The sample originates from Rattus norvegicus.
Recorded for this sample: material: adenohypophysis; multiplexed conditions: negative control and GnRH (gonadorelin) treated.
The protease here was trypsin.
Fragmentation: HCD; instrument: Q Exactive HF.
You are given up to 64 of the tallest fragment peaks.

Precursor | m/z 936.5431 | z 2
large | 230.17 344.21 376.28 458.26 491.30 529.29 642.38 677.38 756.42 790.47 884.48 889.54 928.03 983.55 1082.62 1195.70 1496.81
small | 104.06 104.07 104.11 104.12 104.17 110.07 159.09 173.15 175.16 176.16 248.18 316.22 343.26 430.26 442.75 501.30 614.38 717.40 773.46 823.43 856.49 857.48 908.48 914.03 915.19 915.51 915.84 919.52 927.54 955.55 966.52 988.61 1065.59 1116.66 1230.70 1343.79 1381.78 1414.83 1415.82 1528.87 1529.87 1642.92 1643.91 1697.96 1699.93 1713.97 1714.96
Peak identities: 376.28 [y1] | 491.30 [y2] | 677.38 [y3] | 790.47 [y4] | 889.54 [y5] | 988.61 [y6] | 1116.66 [y7] | 1230.70 [y8] | 1343.79 [y9] | 1414.83 [y10] | 1528.87 [y11] | 344.21 [b1] | 458.26 [b2] | 529.29 [b3] | 642.38 [b4] | 756.42 [b5] | 884.48 [b6] | 983.55 [b7] | 1082.62 [b8] | 1195.70 [b9] | 1381.78 [b10] | 1496.81 [b11] | 966.52 [b7-NH3] | 1065.59 [b8-NH3] | 316.22 [a1] | 430.26 [a2] | 501.30 [a3] | 614.38 [a4] | 856.49 [a6] | 955.55 [a7] | 927.54 [prec-H2O 2+] | 928.03 [prec-NH3 2+] | 159.09 [immonium W] | 230.17 [tag ion] | 1415.82 [y10 13C] | 1529.87 [y11 13C]
Proposed sequence: [+229.1629]-NNALNQVVLWDK[+229.1629] (0.99)
Calculated mass: 1871.0671 Da | Precursor mass error: +2.4 ppm | Share of listed intensity explained: 82% | Bond coverage: 11 of 11 | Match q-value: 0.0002 | Observed mass: 1871.072 Da